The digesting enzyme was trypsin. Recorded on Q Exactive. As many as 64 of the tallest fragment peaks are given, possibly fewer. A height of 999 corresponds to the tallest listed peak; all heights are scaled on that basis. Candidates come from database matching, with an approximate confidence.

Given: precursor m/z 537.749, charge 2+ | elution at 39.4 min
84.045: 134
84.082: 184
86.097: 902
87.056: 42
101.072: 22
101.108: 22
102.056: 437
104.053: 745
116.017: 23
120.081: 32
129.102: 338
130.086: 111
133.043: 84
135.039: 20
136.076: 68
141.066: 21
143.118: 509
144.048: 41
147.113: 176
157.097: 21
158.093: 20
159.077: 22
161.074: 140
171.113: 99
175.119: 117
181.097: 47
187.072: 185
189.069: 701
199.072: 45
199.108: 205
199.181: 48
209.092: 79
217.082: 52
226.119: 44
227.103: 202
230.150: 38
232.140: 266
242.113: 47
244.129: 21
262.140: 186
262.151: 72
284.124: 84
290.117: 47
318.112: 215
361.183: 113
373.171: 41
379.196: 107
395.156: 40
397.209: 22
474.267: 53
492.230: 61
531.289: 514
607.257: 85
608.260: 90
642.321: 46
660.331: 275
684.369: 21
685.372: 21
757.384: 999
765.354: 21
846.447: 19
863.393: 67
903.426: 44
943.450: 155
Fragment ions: 757.384 (y7), 86.097 (imm. L/I), 104.053 (imm. M), 189.069 (b2), 531.289 (y5), 143.118 (internal GL-CO), 102.056 (imm. E), 660.331 (y6), 232.140 (y2), 318.112 (b3), 199.108 (internal EP-CO), 227.103 (internal EP), 187.072 (internal GE), 943.450 (y9), 161.074 (a2), 84.045 (imm. E-H2O), 175.119 (y1), 361.183 (y3), 379.196 (y7^2), 171.113 (internal GL), 284.124 (internal GEP), 209.092 (internal EP-H2O), 474.267 (y4), 290.117 (a3), 642.321 (y6-H2O), 159.077 (internal GE-CO), 397.209 (internal PEGL), 158.093 (y1-NH3)
Interpretation: MGEPEGLEGR [near certain]
Modifications: none; Calculated monoisotopic mass: 1073.4812 Da; Intensity explained: 76%; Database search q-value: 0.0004; Neutral mass: 1073.483 Da; Residues the ladder does not order: none